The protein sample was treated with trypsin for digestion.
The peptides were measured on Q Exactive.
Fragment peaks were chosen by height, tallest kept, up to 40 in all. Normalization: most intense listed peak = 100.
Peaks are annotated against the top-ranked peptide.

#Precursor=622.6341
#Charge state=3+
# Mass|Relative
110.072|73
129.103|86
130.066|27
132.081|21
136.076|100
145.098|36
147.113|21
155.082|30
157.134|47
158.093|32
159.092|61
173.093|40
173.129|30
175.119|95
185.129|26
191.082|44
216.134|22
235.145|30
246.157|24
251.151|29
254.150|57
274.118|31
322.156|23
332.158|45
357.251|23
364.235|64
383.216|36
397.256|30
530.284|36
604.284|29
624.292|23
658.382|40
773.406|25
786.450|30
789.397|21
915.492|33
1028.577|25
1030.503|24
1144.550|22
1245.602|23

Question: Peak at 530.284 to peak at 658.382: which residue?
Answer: The peaks are 128.098 apart, matching lysine (K) with residue mass 128.095.

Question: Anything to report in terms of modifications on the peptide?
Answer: Modifications to report: none.

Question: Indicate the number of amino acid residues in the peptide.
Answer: 15 residues.

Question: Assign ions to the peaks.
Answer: 175.119 y(1)+ +R, 246.157 y(2)+ +A, 383.216 y(3)+ +H, 530.284 y(4)+ +F, 658.382 y(5)+ +K, 773.406 y(6)+ +D, 1030.503 y(8)+ +EQ, 1144.550 y(9)+ +N, 1245.602 y(10)+ +T, 173.093 b(2)+ +AT, 158.093 y(1)-NH3+, 155.082 b(2)-H2O+, 254.150 b(3)-H2O+, 145.098 a(2)+, 110.072 Imm-H, 136.076 Imm-Y, 159.092 Imm-W

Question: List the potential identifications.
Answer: ATVYWTNEQDKFHAR (prob. 0.99)

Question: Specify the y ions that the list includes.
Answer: y1, y2, y3, y4, y5, y6, y8, y9 and y10.

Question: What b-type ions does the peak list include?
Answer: b2.

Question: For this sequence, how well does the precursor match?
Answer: Referenced to the computed m/z of 622.6358, the error is -2.8 ppm.